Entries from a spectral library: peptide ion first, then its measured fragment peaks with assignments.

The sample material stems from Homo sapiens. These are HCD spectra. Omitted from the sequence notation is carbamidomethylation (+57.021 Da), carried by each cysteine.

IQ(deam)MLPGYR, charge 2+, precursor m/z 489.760
110.072	3	?
115.087	2	?
120.081	7	?
129.102	6	?
130.086	1	?
136.076	4	immonium Y
147.113	2	?
155.082	5	int(PG)
157.108	1	y1-H2O
158.093	4	y1-NH3
169.133	1	?
170.118	2	?
172.116	3	?
175.119	22	y1
187.144	2	?
197.129	5	?
199.181	2	?
215.139	59	a2
217.137	10	int(ML-CO)
233.095	2	int(Q(deam)M-CO)
233.165	8	?
243.134	79	b2
245.131	4	int(ML)
246.632	3	y4 2+
255.146	2	?
261.091	3	int(Q(deam)M)
261.160	3	?
271.177	6	?
278.151	2	?
311.197	2	?
318.145	6	int(PGY)
321.156	2	y2-NH3
329.152	4	?
335.171	3	?
338.183	1	y2
356.162	2	b3-H2O
360.168	1	?
374.175	15	b3
378.177	2	y3-NH3
395.205	5	y3
432.224	6	?
458.205	3	?
473.255	4	?
474.247	3	y4-H2O
475.231	26	y4-NH3
477.242	5	?
492.257	100	y4
537.285	1	?
576.312	2	?
587.331	2	?
588.320	3	y5-NH3
605.341	23	y5
718.366	2	?
719.357	1	y6-NH3
736.382	84	y6
777.431	1	?
847.415	5	?
865.423	20	y7
P(correct): 99%

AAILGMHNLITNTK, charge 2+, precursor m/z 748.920
110.072	37	immonium H
120.082	70	?
129.103	73	y1-H2O
130.087	41	y1-NH3
136.077	72	?
143.082	11	b2
147.114	60	y1
159.093	10	?
169.135	80	?
185.057	11	?
197.130	49	?
199.182	11	?
202.083	58	?
211.145	47	?
233.131	10	?
248.162	34	y2
252.111	10	int(HN)
256.167	100	b3
268.168	15	?
283.146	25	?
300.085	15	?
308.120	10	?
312.156	11	?
313.189	42	?
317.110	35	?
362.206	27	y3
391.239	16	?
444.229	25	?
445.239	14	y4-H2O
463.252	91	y4
470.767	11	y8 2+
478.284	13	int(HNLI)
536.228	11	?
549.207	11	?
553.259	38	?
576.336	36	y5
621.333	43	y11 2+
666.346	41	?
689.426	16	y6
694.369	34	b7
739.387	12	?
768.431	14	?
779.426	26	?
786.443	9	y7-NH3
803.471	56	y7
804.461	29	?
808.413	14	b8
809.421	37	?
818.396	9	?
867.462	12	?
893.507	11	a9
910.485	21	?
911.489	60	?
921.504	47	b9
940.528	62	y8
981.512	27	?
982.512	77	?
1034.585	39	b10
1071.561	15	y9
1081.581	12	?
1128.589	90	y10
1178.635	31	?
1179.619	10	?
1241.682	36	y11
P(correct): 99%